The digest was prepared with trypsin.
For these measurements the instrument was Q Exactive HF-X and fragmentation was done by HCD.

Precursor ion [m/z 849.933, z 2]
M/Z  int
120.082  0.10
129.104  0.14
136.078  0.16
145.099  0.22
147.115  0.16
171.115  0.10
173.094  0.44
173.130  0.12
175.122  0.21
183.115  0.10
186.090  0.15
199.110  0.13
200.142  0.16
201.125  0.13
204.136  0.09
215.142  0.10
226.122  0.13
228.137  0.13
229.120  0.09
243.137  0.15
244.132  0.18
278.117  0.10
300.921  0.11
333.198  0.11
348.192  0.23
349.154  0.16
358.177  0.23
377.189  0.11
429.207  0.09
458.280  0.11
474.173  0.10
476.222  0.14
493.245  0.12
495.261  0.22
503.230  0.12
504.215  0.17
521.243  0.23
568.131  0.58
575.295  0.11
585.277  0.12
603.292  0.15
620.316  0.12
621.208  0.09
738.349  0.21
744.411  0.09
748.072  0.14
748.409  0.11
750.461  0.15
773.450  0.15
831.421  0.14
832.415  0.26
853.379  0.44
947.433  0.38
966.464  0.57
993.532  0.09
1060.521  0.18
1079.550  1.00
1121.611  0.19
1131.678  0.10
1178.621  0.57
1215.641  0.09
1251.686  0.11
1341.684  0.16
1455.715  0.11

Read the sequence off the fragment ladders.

Precursor m/z = 849.933, charge = 2+, neutral mass = 1697.851 Da.

y ladder, read from the C-terminal end, beginning with water plus a proton (19.018):
y1 147.115: +128.097 = K
y2 204.136: +57.021 = G
y4 348.192: +144.056 = a mass that would fit G + S
y5 495.261: +147.069 = F
y7 738.349: +243.088 = a mass that would fit D + Q, or E + N, or G + W
y8 853.379: +115.030 = D
y9 966.464: +113.085 = L/I
y10 1079.550: +113.086 = L/I
y11 1178.621: +99.071 = V
y12 1341.684: +163.063 = Y
From the last y ion to the intact peptide (MH+): 357.17 = a gap of unknown composition

Stepping through the b ions from the N-terminus, beginning from a proton (1.007):
b2 173.094: +172.087 = a mass that would fit A + T
b3 244.132: +71.038 = A
b4 358.177: +114.045 = N
b5 521.243: +163.066 = Y
b6 620.316: +99.073 = V

Result: (172.087 Da)ANYVLLD(243.088 Da)F(144.056 Da)GK, incomplete where a mass is shown. L stands for leucine or isoleucine, which have the same mass.

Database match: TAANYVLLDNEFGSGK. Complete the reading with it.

TA weighs 172.085, for the gap of 172.087.
NE weighs 243.086, for the gap of 243.088.
GS weighs 144.053, for the gap of 144.056.
Whole peptide: calculated 1697.826 Da, measured 1697.851.

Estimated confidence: secure, 99%
Fragment annotation:
120.082  F immonium
129.104  y1-18
136.078  Y immonium
145.099  a2
147.115  y1
173.094  b2
186.090  int. AN
201.125  int. LD-28
204.136  y2
226.122  b3-18
229.120  int. LD
244.132  b3
278.117  int. NY
348.192  y4
349.154  int. ANY
358.177  b4
377.189  int. NYV
493.245  a5
495.261  y5
503.230  b5-18
504.215  b5-17
521.243  b5
620.316  b6
738.349  y7
853.379  y8
966.464  y9
1079.550  y10
1178.621  y11
1341.684  y12